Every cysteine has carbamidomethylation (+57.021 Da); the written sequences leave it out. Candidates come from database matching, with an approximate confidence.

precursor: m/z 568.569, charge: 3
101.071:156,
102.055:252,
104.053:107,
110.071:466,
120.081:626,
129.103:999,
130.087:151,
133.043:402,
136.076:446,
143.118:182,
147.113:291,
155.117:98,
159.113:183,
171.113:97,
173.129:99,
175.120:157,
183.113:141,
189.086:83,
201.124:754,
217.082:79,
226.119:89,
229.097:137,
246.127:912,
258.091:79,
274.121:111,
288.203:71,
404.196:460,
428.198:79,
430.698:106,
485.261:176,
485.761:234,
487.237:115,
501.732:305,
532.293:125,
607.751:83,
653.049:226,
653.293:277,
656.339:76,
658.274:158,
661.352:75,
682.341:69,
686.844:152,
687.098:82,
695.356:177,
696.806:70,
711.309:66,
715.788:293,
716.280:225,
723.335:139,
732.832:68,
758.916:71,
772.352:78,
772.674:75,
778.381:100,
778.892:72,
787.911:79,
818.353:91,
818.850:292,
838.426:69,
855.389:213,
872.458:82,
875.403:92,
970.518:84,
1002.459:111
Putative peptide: CLDTN(-nh3)DFCYKPCK [0.75]
Peak labels:
F immonium	120.08
y1-H2O	129.10
y1-NH3	130.09
a1	133.04
Y immonium	136.08
y1	147.11
a2	246.13
b2	274.12
y3	404.20
y6(2+)	428.20
y7(2+)	501.73
y4	532.29
y9(2+)	607.75
y10(2+)	658.27
y5	695.36
y11(2+)	715.79
y6	855.39
y7	1002.46

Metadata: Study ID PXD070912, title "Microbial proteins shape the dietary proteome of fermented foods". Sample conditions: material: tempeh; extract: SDS lysate, S-Trap tryptic peptides. Digestion: trypsin. The instrument in this experiment was Orbitrap Exploris 480; ions were fragmented by HCD.